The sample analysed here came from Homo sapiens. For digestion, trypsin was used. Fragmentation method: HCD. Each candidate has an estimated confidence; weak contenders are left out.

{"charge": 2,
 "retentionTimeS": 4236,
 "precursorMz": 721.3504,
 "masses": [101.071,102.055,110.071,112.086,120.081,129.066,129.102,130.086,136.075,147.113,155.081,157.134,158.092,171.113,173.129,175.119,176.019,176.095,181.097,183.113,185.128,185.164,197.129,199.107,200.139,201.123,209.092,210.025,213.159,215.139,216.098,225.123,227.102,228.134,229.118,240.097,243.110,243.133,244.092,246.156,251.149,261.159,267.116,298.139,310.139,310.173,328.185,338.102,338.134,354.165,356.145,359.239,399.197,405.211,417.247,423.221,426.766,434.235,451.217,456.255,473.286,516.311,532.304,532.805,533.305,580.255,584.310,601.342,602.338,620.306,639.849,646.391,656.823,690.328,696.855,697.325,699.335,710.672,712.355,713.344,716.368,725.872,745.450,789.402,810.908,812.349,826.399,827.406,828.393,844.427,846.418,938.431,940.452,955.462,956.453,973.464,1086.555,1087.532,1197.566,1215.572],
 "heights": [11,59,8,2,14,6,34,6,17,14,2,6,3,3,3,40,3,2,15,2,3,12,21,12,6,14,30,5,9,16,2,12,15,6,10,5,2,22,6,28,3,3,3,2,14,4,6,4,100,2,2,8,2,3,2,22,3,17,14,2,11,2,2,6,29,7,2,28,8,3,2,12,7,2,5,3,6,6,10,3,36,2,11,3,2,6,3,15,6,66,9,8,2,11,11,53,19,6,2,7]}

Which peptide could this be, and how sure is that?
EPELEQDQNLAR, probability 0.99

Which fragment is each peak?
y1 (175.119) | y2 (246.156) | y3 (359.239) | y4 (473.286) | y5 (601.342) | y6 (716.368) | y7 (844.427) | y8 (973.464) | y9 (1086.555) | y11 2+ (656.823) | b2 (227.102) | b3 (356.145) | y1-NH3 (158.092) | y4-NH3 (456.255) | y5-NH3 (584.310) | y6-NH3 (699.335) | y7-NH3 (827.406) | y8-H2O (955.462) | y8-NH3 (956.453) | b2-H2O (209.092) | b3-H2O (338.134) | b4-H2O (451.217) | b5-H2O (580.255) | a1 (102.055) | a2 (199.107) | internal LA-CO (157.134) | internal LA (185.128) | internal NL-CO (200.139) | internal EL-CO (215.139) | internal QD-CO (216.098) | internal EL-H2O (225.123) | internal NL (228.134) | internal QN (243.110) | internal EL (243.133) | internal QD (244.092) | Imm-Q (101.071) | Imm-R-NH3 (112.086)